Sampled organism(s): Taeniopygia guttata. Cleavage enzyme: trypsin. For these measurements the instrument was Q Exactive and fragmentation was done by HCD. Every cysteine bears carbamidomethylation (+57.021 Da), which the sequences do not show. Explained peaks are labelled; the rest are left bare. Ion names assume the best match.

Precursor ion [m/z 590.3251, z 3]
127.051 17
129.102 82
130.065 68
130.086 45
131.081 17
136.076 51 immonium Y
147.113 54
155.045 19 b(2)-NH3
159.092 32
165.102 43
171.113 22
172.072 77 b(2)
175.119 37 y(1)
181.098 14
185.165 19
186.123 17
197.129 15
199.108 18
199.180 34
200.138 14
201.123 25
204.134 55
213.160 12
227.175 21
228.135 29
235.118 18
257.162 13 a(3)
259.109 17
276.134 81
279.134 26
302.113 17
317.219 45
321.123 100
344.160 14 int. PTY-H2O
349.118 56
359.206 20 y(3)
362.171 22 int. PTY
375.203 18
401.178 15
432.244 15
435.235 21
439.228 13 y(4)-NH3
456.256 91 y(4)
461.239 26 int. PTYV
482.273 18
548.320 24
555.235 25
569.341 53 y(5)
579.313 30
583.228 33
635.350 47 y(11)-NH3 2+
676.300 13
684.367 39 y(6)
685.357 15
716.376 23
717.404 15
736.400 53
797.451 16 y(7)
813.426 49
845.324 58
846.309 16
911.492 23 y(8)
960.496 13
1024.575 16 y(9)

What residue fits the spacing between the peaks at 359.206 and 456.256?
Measured gap 97.050 versus residue mass 97.053: a match to proline (P).

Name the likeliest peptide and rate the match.
GNIPTYVINLDLPPSR [high, 99%]